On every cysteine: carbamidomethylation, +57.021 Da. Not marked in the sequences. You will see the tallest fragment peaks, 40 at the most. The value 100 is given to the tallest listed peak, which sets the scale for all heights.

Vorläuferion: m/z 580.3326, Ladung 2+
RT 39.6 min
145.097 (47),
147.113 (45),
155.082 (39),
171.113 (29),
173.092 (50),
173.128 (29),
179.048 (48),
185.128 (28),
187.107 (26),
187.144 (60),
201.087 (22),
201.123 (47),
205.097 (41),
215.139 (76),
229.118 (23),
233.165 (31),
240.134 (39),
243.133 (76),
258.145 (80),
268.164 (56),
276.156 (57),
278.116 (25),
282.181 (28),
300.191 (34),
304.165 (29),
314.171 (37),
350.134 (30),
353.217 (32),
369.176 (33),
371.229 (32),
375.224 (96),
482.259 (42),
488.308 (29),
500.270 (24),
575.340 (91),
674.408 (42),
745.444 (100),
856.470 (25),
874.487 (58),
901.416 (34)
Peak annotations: 147.11 y1 +K; 276.16 y2 +E; 375.22 y3 +V; 488.31 y4 +I; 575.34 y5 +S; 674.41 y6 +V; 745.44 y7 +A; 874.49 y8 +E; 173.09 b2 +AT; 258.15 y2-H2O; 856.47 y8-H2O; 155.08 b2-H2O; 268.16 b3-H2O; 145.10 a2; 171.11 int(AV); 173.13 int(SI-CO); 187.11 int(VS); 187.14 int(TL-CO); 201.09 int(EA); 201.12 int(SI); 215.14 int(TL); 229.12 int(VE); 243.13 int(LE); 282.18 int(VSI-H2O); 300.19 int(VSI); 314.17 int(LEA); 371.23 int(AVSI)
Possible peptides:
- ATLEAVSIVEK: near certain, 99%
Modified residues: none
Theoretical neutral mass: 1158.6496 Da
Mass error: +0.9 ppm
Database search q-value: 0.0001
Protein's organism: Madurella mycetomatis
Order taken from the database: A1-T2

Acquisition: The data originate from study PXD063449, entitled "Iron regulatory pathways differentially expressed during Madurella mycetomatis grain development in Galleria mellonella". Sample from Madurella mycetomatis. Mycelia grown 7 days in iron-deplete medium, ground in liquid nitrogen, SDS lysis, FASP tryptic digest; 250 ng peptides on Dionex RSLCnano with Q Exactive, 2 h 13 min gradient, Top15 DDA; Proteome Discoverer search. The protein sample was treated with trypsin for digestion. Spectra from Q Exactive, fragmentation method HCD.